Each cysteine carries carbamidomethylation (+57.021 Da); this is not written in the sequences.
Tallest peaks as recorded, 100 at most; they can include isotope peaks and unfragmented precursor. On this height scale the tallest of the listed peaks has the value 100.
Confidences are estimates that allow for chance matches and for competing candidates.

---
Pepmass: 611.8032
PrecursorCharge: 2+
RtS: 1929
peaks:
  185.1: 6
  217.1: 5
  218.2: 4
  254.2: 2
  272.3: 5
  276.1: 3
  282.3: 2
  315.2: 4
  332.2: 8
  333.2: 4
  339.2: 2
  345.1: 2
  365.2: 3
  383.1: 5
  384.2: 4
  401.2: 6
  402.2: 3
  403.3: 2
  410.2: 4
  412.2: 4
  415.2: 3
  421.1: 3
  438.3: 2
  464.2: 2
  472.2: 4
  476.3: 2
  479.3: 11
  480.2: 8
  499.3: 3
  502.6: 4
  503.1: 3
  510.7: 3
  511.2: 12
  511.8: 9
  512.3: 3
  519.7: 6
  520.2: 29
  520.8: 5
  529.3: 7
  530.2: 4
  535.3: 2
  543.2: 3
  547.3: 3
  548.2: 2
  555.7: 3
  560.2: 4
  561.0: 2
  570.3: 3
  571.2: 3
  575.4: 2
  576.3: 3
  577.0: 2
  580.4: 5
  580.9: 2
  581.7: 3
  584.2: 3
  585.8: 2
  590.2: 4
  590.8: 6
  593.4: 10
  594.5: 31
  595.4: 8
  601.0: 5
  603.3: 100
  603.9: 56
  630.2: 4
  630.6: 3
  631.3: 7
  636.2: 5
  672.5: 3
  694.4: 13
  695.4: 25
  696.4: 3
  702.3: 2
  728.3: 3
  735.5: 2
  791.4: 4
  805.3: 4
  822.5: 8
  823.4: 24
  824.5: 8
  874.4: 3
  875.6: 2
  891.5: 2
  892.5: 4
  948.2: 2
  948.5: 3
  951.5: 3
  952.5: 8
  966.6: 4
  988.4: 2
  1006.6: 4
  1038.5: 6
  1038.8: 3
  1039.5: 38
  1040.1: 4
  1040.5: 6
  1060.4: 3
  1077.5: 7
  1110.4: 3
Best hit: LASEQTNFNAK (very strong, 99%)
Calculated monoisotopic mass: 1221.5990 Da
Intensity explained: 21%
Cleavages seen: 8 of 10
Order taken from the database: L1-A2, A10-K11
Fragment ions:
mz,ion
520.2,y9²⁺
694.4,y6
511.2,b5-H2O
479.3,y4
593.4,y5
332.2,y3
822.5,y7
529.3,b5
401.2,b4
185.1,b2
1038.5,y9
272.3,b3
383.1,b4-H2O
218.2,y2
874.4,b8-NH3
951.5,y8
576.3,y5-NH3
875.6,b8-NH3 M+1
891.5,b8
254.2,b3-H2O

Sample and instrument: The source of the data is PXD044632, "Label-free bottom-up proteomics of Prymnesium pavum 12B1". The analysed material came from Prymnesium parvum. Conditions of this sample: strain: 12B1; material: lyophilized cell pellet; extract: tryptic peptides (urea/SDS lysate). Digested with trypsin. Mass spectrometer: Orbitrap Fusion. Fragmentation method: CID. Low-resolution MS/MS; allow 0.5 m/z on fragment masses.